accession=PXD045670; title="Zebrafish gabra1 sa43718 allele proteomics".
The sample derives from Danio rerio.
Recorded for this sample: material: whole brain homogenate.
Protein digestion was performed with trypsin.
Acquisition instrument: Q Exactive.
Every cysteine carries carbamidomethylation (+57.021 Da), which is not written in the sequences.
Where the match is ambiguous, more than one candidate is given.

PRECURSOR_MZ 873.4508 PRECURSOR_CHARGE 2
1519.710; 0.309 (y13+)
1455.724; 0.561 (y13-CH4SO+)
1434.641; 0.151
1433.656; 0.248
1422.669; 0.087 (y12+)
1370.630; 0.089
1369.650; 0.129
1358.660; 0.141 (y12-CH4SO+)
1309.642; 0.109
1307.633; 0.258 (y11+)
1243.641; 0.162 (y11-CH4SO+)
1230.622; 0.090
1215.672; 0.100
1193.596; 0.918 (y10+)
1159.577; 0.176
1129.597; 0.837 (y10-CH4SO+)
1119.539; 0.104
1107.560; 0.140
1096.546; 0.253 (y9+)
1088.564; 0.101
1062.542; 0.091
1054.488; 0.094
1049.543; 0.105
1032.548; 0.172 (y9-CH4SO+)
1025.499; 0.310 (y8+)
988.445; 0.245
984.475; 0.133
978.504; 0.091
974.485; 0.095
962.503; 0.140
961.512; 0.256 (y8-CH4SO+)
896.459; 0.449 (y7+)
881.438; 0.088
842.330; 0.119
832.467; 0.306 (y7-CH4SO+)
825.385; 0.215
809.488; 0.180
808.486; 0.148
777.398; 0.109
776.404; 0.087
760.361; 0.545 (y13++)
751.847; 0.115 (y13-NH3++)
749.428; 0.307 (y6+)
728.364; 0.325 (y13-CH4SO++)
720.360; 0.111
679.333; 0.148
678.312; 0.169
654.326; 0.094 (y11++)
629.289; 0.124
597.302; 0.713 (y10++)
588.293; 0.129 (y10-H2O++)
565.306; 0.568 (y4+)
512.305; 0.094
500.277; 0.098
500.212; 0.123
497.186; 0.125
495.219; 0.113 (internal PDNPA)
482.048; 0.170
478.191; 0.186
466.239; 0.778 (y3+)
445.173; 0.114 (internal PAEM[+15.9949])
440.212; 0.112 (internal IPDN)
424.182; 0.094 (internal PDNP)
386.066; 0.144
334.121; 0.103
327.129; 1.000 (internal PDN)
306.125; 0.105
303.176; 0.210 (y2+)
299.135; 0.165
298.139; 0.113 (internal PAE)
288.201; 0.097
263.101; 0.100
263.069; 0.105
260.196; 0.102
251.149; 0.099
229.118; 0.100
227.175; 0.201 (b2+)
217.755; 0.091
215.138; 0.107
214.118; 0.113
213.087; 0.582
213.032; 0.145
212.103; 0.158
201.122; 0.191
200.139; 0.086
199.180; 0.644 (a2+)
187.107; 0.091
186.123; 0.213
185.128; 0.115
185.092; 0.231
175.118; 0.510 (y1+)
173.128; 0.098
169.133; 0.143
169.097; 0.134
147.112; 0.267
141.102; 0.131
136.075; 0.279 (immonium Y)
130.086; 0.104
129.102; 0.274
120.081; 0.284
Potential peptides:
1. LIPDNPAEM[+15.9949]ALVYQR (99%)
Modifications: oxidation on M9
Molecular formula: C77H124N20O24S
Calculated monoisotopic mass: 1744.8818 Da
Cleavages seen: 12 of 14
Species: Danio rerio
Precursor neutral mass: 1744.887 Da
Stretches of unproven order: A10-L11